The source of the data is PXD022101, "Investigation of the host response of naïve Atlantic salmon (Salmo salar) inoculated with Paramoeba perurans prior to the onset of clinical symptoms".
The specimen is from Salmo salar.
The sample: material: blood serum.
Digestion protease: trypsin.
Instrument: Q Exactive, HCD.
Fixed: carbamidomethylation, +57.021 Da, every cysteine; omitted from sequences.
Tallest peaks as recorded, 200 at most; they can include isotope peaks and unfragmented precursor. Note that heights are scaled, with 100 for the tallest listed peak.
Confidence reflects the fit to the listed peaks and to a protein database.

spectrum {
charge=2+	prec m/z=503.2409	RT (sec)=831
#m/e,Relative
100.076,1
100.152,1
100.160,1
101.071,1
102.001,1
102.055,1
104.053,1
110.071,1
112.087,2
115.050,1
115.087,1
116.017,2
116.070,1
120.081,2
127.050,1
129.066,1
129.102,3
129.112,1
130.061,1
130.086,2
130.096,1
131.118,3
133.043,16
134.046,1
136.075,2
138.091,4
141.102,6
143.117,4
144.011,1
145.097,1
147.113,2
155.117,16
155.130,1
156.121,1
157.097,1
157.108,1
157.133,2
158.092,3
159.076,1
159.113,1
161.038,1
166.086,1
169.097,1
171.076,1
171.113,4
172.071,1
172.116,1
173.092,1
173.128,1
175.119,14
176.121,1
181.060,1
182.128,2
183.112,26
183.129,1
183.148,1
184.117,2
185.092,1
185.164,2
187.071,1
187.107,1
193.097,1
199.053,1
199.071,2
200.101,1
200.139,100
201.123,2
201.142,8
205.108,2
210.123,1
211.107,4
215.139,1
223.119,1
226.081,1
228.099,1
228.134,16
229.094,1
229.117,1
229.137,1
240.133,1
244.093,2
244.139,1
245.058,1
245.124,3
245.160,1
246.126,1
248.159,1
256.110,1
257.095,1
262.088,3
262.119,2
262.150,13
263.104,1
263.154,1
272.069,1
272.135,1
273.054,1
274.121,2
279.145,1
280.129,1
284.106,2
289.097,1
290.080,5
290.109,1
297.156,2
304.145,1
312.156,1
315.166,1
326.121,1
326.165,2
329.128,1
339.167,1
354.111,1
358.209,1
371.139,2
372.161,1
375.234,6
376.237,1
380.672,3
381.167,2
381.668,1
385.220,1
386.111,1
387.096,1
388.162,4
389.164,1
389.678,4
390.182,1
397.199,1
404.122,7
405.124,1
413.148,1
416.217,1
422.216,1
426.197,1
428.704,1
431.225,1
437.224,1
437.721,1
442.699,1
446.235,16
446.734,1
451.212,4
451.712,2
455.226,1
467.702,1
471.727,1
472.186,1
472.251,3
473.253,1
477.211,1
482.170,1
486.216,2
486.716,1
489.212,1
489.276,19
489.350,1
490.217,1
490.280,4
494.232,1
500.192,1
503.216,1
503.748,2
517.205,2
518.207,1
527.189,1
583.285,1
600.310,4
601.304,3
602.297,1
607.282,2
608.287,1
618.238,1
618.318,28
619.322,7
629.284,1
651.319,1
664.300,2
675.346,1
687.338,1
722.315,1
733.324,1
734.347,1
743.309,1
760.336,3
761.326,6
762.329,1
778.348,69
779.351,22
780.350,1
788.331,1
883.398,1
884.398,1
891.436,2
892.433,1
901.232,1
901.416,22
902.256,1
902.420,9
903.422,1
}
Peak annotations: 175.119 y(1); 262.150 y(2); 375.234 y(3); 489.276 y(4); 618.318 y(5); 778.348 y(6); 389.678 y(6)^2; 891.436 y(7); 228.134 b(2); 388.162 b(3); 517.205 b(4); 157.108 y(1)-H2O; 158.092 y(1)-NH3; 244.139 y(2)-H2O; 245.124 y(2)-NH3; 358.209 y(3)-NH3; 472.251 y(4)-NH3; 600.310 y(5)-H2O; 760.336 y(6)-H2O; 761.326 y(6)-NH3; 380.672 y(6)-H2O^2; 381.167 y(6)-NH3^2; 210.123 b(2)-H2O; 211.107 b(2)-NH3; 371.139 b(3)-NH3; 200.139 a(2); 489.212 a(4); 494.232 prec-H2O^2; 173.128 int IS-CO; 183.112 int IS-H2O; 201.123 int IS; 226.081 int EN-H2O; 244.093 int EN; 246.126 int LC-CO; 272.069 int CE-H2O; 274.121 int LC; 290.080 int CE; 297.156 int NIS-H2O; 315.166 int NIS; 386.111 int CEN-H2O; 404.122 int CEN; 102.055 Imm-E; 112.087 Imm-R-NH3; 129.112 Imm-R; 133.043 Imm-C(cam); 134.046 Imm-C(cam)+i; 176.121 y(1)+i; 184.117 int IS-H2O+i; 201.142 a(2)+i; 229.137 b(2)+i; 263.154 y(2)+i; 376.237 y(3)+i; 381.668 y(6)-NH3^2+i; 389.164 b(3)+i; 390.182 y(6)^2+i; 405.124 int CEN+i; 473.253 y(4)-NH3+i; 490.217 a(4)+i; 490.280 y(4)+i; 518.207 b(4)+i; 619.322 y(5)+i; 762.329 y(6)-NH3+i; 779.351 y(6)+i; 780.350 y(6)+2i; 892.433 y(7)+i
Peptide call: NLCENISR
Confidence: secure, 99%
Intensity explained: 68%; Backbone bonds with an ion: 7 of 7; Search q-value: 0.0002; Protein match: Alpha-1,4 glucan phosphorylase (pygma, A0A1S3L2W8); Residues: 271-278; Neutral mass: 1004.467 Da; Order not fixed by the main ion series: none